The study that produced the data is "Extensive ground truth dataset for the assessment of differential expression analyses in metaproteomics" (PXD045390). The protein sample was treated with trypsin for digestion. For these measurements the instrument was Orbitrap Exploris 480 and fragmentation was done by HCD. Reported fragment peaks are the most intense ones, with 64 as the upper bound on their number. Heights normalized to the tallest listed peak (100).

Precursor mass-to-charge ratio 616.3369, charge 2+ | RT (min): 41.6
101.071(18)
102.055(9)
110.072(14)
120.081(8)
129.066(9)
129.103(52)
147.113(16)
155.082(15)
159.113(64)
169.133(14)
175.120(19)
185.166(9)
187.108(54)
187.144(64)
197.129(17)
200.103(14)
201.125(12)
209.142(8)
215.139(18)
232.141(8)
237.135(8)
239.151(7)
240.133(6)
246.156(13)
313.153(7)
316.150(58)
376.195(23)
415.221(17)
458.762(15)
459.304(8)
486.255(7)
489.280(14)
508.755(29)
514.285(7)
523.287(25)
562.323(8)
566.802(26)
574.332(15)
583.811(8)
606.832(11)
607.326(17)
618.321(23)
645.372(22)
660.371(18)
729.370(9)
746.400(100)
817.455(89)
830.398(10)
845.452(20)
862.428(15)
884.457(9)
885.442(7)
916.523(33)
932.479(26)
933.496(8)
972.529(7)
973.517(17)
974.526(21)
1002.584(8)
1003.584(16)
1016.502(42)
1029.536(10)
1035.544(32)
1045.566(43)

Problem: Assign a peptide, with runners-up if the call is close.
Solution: SVEVATADKVGR
Confidence in the match: confident
Close rivals: none in contention

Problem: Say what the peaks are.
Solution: 102.055 is imm E, 159.113 is a2, 175.120 is y1, 187.108 is b2, 232.141 is y2, 316.150 is b3, 415.221 is b4, 458.762 is y9 2+, 459.304 is y4, 486.255 is b5, 514.285 is y10-H2O 2+, 523.287 is y10 2+, 574.332 is y5, 607.326 is p-H2O 2+, 645.372 is y6, 817.455 is y8, 916.523 is y9, 1045.566 is y10
Likely co-fragmented peptide: GAGNSVQEISNR, 2+, precursor 616.30. Ions: 129.066 is b2, 376.195 is y3, 489.280 is y4, 618.321 is y5, 845.452 is y7, 932.479 is y8